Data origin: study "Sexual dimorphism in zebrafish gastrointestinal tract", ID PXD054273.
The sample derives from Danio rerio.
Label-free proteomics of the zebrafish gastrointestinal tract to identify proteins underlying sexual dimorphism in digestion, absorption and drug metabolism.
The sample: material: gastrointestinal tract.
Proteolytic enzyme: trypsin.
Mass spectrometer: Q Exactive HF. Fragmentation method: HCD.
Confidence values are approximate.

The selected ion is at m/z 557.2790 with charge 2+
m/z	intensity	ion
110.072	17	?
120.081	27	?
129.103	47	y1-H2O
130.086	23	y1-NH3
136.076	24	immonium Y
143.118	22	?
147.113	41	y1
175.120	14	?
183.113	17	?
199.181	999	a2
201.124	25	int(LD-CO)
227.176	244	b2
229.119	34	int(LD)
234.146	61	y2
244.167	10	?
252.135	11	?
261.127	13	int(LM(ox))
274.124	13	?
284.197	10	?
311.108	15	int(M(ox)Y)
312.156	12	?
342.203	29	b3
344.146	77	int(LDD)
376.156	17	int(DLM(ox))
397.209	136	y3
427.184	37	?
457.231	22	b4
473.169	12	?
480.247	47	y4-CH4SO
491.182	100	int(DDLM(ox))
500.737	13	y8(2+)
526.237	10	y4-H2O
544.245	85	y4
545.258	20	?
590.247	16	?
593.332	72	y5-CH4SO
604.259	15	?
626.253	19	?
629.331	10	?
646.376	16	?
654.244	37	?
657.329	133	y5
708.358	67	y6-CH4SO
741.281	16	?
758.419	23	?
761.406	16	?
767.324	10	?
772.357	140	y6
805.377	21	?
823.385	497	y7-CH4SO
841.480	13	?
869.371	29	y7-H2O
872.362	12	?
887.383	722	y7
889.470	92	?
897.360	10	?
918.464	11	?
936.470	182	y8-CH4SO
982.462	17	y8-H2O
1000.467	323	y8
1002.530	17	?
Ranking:
1. ILDDLM(ox)YSK | 0.99
Molecular formula: C49H80N10O17S | Calculated mass: 1112.5424 Da | Error: +1.0 ppm | Order not shown by the fragments: none